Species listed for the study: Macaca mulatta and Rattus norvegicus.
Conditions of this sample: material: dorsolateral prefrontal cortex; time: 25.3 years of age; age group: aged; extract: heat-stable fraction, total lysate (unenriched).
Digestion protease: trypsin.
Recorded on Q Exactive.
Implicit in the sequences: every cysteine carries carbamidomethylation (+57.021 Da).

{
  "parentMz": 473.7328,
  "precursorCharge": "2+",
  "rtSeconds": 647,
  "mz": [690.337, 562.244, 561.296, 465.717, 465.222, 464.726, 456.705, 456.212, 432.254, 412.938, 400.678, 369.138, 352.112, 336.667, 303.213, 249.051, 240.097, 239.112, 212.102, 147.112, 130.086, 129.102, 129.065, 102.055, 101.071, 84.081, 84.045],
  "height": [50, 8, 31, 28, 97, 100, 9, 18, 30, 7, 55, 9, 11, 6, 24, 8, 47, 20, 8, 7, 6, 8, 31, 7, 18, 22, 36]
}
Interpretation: QQEEERK
Probability correct: 99%
Modified residues: none; Theoretical neutral mass: 945.4516 Da; Matched intensity: 82%; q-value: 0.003
Marked peaks:
464.726,p-H2O++
465.222,p-NH3++
400.678,b6++
690.337,y5+
240.097,b2-NH3+
84.045,E-H2O immonium
561.296,y4+
432.254,y3+
303.213,y2+
84.081,K-NH3 immonium
239.112,b2-H2O+
101.071,a1+
369.138,b3-NH3+
129.102,y1-H2O+
147.112,y1+
102.055,E immonium
336.667,y5-H2O++
130.086,y1-NH3+